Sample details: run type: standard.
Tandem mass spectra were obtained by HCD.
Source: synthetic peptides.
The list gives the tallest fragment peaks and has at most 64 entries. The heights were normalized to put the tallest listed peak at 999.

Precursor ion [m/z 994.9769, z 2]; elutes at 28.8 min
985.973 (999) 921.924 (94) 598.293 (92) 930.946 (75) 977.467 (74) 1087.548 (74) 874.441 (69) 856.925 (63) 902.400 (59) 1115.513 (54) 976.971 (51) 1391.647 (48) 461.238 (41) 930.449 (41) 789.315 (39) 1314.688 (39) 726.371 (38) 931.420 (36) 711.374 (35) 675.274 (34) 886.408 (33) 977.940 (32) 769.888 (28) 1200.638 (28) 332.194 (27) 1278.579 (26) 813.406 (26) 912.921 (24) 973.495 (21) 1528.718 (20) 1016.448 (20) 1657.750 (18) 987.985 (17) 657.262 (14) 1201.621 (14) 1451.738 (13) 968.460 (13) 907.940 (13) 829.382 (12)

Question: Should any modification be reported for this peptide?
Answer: Negative.

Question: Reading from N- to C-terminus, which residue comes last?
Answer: Residue: lysine (K).

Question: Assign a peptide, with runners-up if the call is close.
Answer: EFSSSHNINVYIHENAK
Estimated confidence: very high
Other possibilities: nothing close

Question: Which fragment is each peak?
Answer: 332.194: y3, 461.238: y4, 598.293: y5, 711.374: y6, 874.441: y7, 1087.548: y9, 1200.638: y10, 1314.688: y11, 1451.738: y12, 726.371: y12²⁺, 769.888: y13²⁺, 813.406: y14²⁺, 856.925: y15²⁺, 930.449: y16²⁺, 675.274: b6, 789.315: b7, 902.400: b8, 1016.448: b9, 1115.513: b10, 1278.579: b11, 1391.647: b12, 1528.718: b13, 1657.750: b14, 829.382: b14²⁺, 886.408: b15²⁺, 921.924: b16²⁺, 657.262: b6-H2O, 912.921: b16-H2O²⁺, 985.973: parent-H2O²⁺, 930.946: y16²⁺ 13C

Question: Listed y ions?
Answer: y3, y4, y5, y6, y7, y9, y10, y11, y12, y13, y14, y15 and y16.